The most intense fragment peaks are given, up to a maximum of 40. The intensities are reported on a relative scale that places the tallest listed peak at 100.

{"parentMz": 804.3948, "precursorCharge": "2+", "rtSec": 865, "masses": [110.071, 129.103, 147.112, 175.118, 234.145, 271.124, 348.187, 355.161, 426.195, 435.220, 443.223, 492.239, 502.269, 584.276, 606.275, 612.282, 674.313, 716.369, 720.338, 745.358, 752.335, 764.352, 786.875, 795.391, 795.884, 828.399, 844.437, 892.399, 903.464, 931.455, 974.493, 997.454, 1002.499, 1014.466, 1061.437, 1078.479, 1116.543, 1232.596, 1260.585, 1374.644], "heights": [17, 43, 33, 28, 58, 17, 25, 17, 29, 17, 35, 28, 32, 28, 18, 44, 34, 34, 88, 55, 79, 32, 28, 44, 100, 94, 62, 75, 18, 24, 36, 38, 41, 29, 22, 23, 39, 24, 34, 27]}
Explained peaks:
y1+ +K	147.112
y2+ +S	234.145
y3+ +N	348.187
y4+ +S	435.220
y5+ +G	492.239
y6+ +N	606.275
y8+ +SA	764.352
y9+ +Q	892.399
b6+	716.369
b7+ +Q	844.437
b8+ +S	931.455
b9+ +A	1002.499
b10+ +N	1116.543
b12+ +GS	1260.585
b13+ +N	1374.644
y1-H2O+	129.103
b2-NH3+	271.124
a8+	903.464
a12+	1232.596
precursor-H2O++	795.391
precursor-NH3++	795.884
Peptide call: MRDLSLQSANGSNSK (prob. 99%)
Formula: C63H110N22O25S; Monoisotopic mass: 1606.7733 Da; Precursor mass error: +1.1 ppm; Explained intensity: 51%; Bonds covered: 9 of 14; Measured neutral mass: 1606.775 Da

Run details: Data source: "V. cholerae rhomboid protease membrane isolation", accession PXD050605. The material is from Vibrio cholerae O1 biovar El Tor str. N16961. Conditions of this sample: strain: N16961; material: membrane fraction; fraction: gel band 10. enzyme=trypsin. Source instrument: Orbitrap Fusion Lumos.